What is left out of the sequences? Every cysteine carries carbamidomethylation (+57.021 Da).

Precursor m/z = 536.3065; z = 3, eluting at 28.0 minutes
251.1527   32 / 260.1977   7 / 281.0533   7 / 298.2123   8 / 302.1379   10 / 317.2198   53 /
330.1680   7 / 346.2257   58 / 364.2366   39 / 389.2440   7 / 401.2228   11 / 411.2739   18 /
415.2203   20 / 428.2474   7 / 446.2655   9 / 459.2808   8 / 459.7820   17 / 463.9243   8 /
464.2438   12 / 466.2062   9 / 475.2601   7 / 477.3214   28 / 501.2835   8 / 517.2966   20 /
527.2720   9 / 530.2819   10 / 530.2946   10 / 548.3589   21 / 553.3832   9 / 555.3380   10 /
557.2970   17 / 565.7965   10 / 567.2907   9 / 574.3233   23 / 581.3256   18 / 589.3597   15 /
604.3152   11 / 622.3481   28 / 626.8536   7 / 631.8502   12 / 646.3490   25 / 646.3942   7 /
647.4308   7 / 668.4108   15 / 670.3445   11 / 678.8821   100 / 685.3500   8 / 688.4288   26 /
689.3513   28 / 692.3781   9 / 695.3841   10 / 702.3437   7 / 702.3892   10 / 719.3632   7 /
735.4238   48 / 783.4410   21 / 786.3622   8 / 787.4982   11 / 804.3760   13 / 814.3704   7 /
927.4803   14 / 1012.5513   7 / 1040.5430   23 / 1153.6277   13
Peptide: HLLLAVRNDEELGK, probability 95%
Molecular formula: C70H119N21O22 | Backbone bonds with an ion: 10 of 13 | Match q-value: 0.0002 | Measured neutral mass: 1605.898 Da | Order not fixed by the main ion series: N8-E10, G13-K14
Fragment matches:
251.1527   32 [b2+] / 260.1977   7 [n/a] / 281.0533   7 [n/a] / 298.2123   8 [int(LLA)] / 302.1379   10 [n/a] / 317.2198   53 [y3+] /
330.1680   7 [n/a] / 346.2257   58 [b3-H2O+] / 364.2366   39 [b3+] / 389.2440   7 [n/a] / 401.2228   11 [n/a] / 411.2739   18 [n/a] /
415.2203   20 [n/a] / 428.2474   7 [n/a] / 446.2655   9 [y4+] / 459.2808   8 [n/a] / 459.7820   17 [n/a] / 463.9243   8 [n/a] /
464.2438   12 [n/a] / 466.2062   9 [n/a] / 475.2601   7 [n/a] / 477.3214   28 [b4+] / 501.2835   8 [n/a] / 517.2966   20 [n/a] /
527.2720   9 [n/a] / 530.2819   10 [y9++] / 530.2946   10 [n/a] / 548.3589   21 [b5+] / 553.3832   9 [n/a] / 555.3380   10 [n/a] /
557.2970   17 [y5-H2O+] / 565.7965   10 [y10++] / 567.2907   9 [n/a] / 574.3233   23 [n/a] / 581.3256   18 [b10++] / 589.3597   15 [n/a] /
604.3152   11 [n/a] / 622.3481   28 [n/a] / 626.8536   7 [n/a] / 631.8502   12 [n/a] / 646.3490   25 [n/a] / 646.3942   7 [n/a] /
647.4308   7 [b6+] / 668.4108   15 [n/a] / 670.3445   11 [n/a] / 678.8821   100 [y12++] / 685.3500   8 [n/a] / 688.4288   26 [n/a] /
689.3513   28 [n/a] / 692.3781   9 [n/a] / 695.3841   10 [n/a] / 702.3437   7 [n/a] / 702.3892   10 [b12++] / 719.3632   7 [n/a] /
735.4238   48 [y13++] / 783.4410   21 [n/a] / 786.3622   8 [y7-H2O+] / 787.4982   11 [n/a] / 804.3760   13 [y7+] / 814.3704   7 [n/a] /
927.4803   14 [n/a] / 1012.5513   7 [n/a] / 1040.5430   23 [n/a] / 1153.6277   13 [n/a]

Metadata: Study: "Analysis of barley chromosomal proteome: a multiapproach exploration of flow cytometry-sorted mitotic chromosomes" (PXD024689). The sample was sourced from Hordeum vulgare. Recorded for this sample: strain: Morex. Proteolysis: trypsin. What were the spectra measured on? maXis.